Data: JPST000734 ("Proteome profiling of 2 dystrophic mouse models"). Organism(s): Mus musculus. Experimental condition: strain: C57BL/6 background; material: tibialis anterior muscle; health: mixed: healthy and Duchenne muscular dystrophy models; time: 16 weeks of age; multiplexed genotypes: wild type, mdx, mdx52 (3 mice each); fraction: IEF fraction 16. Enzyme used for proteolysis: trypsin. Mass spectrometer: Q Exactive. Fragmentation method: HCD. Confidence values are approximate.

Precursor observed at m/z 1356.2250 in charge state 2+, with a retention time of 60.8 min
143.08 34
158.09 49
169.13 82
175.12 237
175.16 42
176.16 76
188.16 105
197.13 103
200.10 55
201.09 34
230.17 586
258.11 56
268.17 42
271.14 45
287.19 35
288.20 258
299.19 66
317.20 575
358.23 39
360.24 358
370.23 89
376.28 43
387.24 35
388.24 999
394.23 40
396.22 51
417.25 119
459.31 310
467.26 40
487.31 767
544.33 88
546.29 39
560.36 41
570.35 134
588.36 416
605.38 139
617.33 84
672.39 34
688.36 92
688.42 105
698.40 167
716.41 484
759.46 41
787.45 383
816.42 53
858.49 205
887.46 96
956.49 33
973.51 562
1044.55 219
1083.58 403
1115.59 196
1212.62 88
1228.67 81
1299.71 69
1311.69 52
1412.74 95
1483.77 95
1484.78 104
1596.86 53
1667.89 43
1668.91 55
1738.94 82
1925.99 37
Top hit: (tmt)-SAVTQAADAALATVEPVAQAAEELR - near certain, 99%
Elemental formula: C113[13C]4H196N31[15N]O41
Backbone bonds with an ion: 23 of 24
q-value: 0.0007
Order not shown by the fragments: P16-V17
Matched peaks:
- internal AA, 143.08
- y_1-NH3, 158.09
- internal PV-CO, 169.13
- y_1, 175.12
- internal PV, 197.13
- internal QA, 200.10
- internal AE, 201.09
- whole tag, 230.17
- internal AAD, 258.11
- internal PVA, 268.17
- internal QAA, 271.14
- y_2, 288.20
- b_1, 317.20
- a_2, 360.24
- b_2-H2O, 370.23
- b_2, 388.24
- internal PVAQ, 396.22
- y_3, 417.25
- a_3, 459.31
- internal PVAQA, 467.26
- b_3, 487.31
- y_4, 546.29
- a_4, 560.36
- b_4-H2O, 570.35
- b_4, 588.36
- y_5, 617.33
- y_6, 688.36
- a_5, 688.42
- b_5-H2O, 698.40
- b_5, 716.41
- a_6, 759.46
- b_6, 787.45
- y_7, 816.42
- b_7, 858.49
- y_8, 887.46
- b_8-NH3, 956.49
- b_8, 973.51
- b_9, 1044.55
- y_10, 1083.58
- b_10, 1115.59
- y_11, 1212.62
- b_11, 1228.67
- b_12, 1299.71
- y_12, 1311.69
- y_13, 1412.74
- y_14, 1483.77
- y_14 iso1, 1484.78
- y_15, 1596.86
- y_16, 1667.89
- y_17, 1738.94